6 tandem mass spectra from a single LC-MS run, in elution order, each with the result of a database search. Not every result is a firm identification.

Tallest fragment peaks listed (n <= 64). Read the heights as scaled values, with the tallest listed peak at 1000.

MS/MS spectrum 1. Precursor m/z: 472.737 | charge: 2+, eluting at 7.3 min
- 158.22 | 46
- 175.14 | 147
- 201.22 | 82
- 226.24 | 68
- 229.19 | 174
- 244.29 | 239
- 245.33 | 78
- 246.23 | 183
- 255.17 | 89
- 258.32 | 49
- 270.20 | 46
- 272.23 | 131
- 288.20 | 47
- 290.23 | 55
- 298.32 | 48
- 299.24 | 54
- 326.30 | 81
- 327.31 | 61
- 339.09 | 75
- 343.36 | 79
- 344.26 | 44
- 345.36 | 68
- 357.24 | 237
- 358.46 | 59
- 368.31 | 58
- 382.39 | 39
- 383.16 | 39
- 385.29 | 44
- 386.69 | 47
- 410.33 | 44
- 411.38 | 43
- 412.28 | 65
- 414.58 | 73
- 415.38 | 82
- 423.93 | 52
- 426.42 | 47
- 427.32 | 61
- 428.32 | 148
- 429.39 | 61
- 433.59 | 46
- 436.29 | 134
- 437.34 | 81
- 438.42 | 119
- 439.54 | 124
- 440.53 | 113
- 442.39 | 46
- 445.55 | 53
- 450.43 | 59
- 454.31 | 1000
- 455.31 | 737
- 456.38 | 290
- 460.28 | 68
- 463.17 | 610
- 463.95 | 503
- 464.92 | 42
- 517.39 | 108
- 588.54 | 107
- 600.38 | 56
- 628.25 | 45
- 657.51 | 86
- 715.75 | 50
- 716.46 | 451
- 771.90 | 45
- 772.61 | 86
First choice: VEGAAGDPTK
Match confidence: 98%
Peak labels: {"y8": 716.46, "b4": 357.24, "b2": 229.19, "b5": 428.32, "y5": 517.39, "a2": 201.22, "y4": 460.28, "y3": 345.36, "b7": 600.38, "a3": 258.32, "y4-H2O": 442.39, "b5-H2O": 410.33}

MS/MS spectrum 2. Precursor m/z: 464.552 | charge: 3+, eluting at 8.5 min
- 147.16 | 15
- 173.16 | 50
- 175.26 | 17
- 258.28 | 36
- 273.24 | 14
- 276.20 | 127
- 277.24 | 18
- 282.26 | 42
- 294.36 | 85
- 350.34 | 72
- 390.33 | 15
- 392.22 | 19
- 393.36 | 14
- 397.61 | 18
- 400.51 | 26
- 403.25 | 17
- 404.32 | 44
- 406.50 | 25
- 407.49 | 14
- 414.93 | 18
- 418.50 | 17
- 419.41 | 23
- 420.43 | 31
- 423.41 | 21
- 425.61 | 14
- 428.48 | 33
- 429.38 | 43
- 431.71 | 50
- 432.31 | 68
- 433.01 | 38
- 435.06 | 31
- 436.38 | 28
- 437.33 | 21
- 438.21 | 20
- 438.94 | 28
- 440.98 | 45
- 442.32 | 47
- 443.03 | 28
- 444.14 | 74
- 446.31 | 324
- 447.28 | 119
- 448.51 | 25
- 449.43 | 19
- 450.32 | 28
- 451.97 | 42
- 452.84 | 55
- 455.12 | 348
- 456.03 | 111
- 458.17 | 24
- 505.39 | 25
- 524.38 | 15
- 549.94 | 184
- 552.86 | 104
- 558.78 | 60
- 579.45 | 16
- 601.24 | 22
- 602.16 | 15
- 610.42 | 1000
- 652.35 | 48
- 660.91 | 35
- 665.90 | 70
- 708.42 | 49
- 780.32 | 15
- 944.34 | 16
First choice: ATDGGNPPKYDEK
Match confidence: 99%
Peak labels: {"y11++": 610.42, "b11-H2O++": 549.94, "y2": 276.20, "y10++": 552.86, "b11++": 558.78, "b2": 173.16, "y12++": 660.91, "y7++": 438.94}

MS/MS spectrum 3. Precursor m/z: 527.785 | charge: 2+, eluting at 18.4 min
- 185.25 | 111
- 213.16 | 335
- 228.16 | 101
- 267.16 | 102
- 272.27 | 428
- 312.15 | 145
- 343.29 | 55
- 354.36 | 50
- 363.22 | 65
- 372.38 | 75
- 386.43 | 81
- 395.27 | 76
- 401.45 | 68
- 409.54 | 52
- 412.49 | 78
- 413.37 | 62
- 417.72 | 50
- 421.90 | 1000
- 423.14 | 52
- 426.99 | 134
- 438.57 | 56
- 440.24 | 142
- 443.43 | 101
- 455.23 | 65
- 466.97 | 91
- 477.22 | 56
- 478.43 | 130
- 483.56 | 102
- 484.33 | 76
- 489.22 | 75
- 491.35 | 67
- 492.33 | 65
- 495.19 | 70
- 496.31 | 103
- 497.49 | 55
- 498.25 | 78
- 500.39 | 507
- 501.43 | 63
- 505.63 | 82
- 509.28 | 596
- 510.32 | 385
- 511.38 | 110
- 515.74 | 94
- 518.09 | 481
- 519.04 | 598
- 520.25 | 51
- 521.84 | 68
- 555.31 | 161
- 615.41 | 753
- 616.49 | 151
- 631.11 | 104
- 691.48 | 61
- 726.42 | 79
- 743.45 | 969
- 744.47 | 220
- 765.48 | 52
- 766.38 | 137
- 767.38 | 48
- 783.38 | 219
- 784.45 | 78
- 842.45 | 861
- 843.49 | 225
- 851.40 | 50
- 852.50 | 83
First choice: VLVQDGGNPR
Match confidence: 99%
Peak labels: {"y8++": 421.90, "y7": 743.45, "y8": 842.45, "y6": 615.41, "parent-H2O++": 519.04, "y5": 500.39, "y2": 272.27, "b2": 213.16, "y8 iso1": 843.49, "y7 iso1": 744.47, "b8": 783.38, "b5": 555.31, "y6 iso1": 616.49, "b3": 312.15, "b4": 440.24, "b8-NH3": 766.38, "y9++": 478.43, "a2": 185.25, "y4": 443.43, "a9": 852.50, "y3": 386.43, "y7-NH3": 726.42, "b8 iso1": 784.45, "y7++": 372.38, "y5 iso1": 501.43, "b8-H2O": 765.48, "b8-NH3 iso1": 767.38}

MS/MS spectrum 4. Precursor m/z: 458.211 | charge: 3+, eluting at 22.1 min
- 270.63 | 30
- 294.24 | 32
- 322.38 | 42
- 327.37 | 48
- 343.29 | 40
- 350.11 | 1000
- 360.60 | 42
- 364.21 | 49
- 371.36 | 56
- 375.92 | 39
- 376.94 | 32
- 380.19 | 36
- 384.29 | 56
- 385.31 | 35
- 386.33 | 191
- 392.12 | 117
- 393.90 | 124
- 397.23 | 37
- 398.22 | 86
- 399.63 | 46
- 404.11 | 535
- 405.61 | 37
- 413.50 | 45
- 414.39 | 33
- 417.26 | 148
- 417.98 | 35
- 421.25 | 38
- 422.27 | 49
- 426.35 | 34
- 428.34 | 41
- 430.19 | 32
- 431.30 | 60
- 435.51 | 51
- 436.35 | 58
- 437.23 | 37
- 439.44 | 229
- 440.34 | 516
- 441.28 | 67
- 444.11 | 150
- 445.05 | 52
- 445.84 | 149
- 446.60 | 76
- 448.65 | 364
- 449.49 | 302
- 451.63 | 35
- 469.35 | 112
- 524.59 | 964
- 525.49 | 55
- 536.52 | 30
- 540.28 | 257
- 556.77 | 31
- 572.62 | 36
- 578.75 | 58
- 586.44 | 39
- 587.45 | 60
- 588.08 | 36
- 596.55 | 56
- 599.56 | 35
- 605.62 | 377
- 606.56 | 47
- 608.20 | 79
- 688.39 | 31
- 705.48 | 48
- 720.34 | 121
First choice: HNPDAANLAM[Oxidation]M[Oxidation]R
Match confidence: 70%
Peak labels: {"y4": 540.28, "b9-H2O++ or b9-NH3++": 444.11, "b8++": 417.26, "b7": 720.34, "y3": 469.35}

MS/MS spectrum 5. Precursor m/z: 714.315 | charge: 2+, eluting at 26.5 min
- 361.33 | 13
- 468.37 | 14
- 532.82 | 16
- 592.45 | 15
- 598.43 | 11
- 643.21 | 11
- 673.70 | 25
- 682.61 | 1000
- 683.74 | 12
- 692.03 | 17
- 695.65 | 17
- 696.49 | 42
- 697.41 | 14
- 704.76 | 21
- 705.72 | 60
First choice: SM[Oxidation]EEVDENFRR
Match confidence: 90%
Peak labels: none made

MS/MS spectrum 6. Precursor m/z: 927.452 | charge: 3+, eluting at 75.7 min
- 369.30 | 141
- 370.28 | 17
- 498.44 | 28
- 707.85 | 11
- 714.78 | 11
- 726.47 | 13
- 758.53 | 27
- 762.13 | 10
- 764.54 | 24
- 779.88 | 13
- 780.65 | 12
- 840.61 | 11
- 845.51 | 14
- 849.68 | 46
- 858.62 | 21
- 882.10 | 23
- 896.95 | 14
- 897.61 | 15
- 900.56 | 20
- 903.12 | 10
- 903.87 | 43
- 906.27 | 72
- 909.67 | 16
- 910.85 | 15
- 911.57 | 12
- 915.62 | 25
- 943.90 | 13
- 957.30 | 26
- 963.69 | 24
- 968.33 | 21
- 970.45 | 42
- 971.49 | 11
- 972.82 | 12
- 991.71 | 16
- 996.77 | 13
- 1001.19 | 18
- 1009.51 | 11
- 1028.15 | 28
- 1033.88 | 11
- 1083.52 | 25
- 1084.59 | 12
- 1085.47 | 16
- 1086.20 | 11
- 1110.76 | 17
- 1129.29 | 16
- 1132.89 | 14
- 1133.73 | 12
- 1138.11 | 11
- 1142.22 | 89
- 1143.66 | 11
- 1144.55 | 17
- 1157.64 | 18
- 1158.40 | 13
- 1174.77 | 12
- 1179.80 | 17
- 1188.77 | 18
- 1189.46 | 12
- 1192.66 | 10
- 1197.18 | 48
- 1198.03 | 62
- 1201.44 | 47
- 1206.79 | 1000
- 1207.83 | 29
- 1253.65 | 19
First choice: EGDRPIDESTSNILGLIDEDIEPPR
Match confidence: 90%
Peak labels: {"b22++": 1206.79, "y3": 369.30, "b21++": 1142.22, "b16++": 849.68, "y8": 970.45, "b19++": 1028.15, "b14++": 764.54, "b18++": 963.69, "y3 iso1": 370.28, "y8 iso1": 971.49}

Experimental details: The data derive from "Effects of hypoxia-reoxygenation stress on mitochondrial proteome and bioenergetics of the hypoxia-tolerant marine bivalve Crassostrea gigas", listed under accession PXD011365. Sample: Magallana gigas. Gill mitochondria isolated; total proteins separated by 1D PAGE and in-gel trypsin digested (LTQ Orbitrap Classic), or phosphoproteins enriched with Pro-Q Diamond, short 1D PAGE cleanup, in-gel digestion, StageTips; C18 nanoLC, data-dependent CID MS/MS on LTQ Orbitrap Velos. Recorded for this sample: material: gill mitochondria. Proteins were digested with trypsin. Peptide fragmentation: CID. Expect fragment mass errors of up to 0.5 m/z.